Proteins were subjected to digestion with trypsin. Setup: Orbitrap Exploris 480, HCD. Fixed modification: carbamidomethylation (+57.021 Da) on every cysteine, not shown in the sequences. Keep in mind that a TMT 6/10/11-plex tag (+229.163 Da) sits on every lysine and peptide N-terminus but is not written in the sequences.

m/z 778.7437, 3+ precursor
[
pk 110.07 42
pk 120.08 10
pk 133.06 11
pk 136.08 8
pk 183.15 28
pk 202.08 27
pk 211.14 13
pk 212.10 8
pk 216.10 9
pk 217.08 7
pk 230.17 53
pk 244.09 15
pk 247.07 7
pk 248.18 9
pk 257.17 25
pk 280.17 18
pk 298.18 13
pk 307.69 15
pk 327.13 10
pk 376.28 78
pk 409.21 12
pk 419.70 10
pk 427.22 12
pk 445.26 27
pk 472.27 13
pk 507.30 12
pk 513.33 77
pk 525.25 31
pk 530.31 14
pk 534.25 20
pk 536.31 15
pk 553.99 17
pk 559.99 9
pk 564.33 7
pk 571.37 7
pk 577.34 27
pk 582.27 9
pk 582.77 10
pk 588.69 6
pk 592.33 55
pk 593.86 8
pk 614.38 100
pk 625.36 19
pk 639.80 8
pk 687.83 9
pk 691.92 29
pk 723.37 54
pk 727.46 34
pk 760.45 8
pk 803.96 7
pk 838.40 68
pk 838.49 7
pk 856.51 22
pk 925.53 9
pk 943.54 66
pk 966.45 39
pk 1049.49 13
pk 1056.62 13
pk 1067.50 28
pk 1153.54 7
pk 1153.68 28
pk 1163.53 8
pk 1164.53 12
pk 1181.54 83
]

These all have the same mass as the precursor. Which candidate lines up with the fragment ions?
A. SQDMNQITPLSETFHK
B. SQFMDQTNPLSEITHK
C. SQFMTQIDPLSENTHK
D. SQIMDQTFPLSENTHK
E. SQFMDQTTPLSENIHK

Selected: B, SQFMDQTNPLSEITHK.

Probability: 99%
What each peak is: 376.28 y1 +K | 513.33 y2 +H | 257.17 y2^2 | 614.38 y3 +T | 307.69 y3^2 | 727.46 y4 +I | 856.51 y5 +E | 943.54 y6 +S | 472.27 y6^2 | 1056.62 y7 +L | 1153.68 y8 +P | 577.34 y8^2 | 445.26 b2 +SQ | 592.33 b3 +F | 723.37 b4 +M | 838.40 b5 +D | 966.45 b6 +Q | 1067.50 b7 +T | 1181.54 b8 +N | 838.49 y5-H2O | 925.53 y6-H2O | 625.36 y9-H2O^2 | 1049.49 b7-H2O | 1163.53 b8-H2O | 564.33 a3 | 1153.54 a8 | 183.15 internal PL-CO | 211.14 internal PL | 212.10 internal NP | 216.10 internal TN | 217.08 internal SE | 244.09 internal DQ | 247.07 internal MD | 280.17 internal PLS-H2O | 298.18 internal PLS | 427.22 internal PLSE | 110.07 imm H | 120.08 imm F | 230.17 tag ion